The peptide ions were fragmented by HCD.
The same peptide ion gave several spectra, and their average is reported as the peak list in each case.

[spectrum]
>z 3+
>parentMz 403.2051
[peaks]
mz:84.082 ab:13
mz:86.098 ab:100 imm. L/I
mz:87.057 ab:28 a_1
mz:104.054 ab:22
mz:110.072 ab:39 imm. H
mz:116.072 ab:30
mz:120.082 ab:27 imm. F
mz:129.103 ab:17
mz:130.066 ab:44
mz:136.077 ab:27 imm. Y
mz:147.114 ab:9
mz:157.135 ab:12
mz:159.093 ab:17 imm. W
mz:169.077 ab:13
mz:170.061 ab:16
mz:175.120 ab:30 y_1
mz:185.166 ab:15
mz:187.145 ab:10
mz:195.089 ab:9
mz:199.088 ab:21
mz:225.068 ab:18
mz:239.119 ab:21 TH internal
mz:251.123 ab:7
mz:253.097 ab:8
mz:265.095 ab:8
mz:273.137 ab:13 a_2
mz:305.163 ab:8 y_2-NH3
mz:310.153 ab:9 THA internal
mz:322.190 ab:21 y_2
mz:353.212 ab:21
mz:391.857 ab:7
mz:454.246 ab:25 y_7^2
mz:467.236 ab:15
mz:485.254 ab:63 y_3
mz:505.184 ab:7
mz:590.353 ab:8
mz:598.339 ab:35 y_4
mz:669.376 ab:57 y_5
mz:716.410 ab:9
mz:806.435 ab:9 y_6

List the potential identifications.
NWTHAIYFR, 99%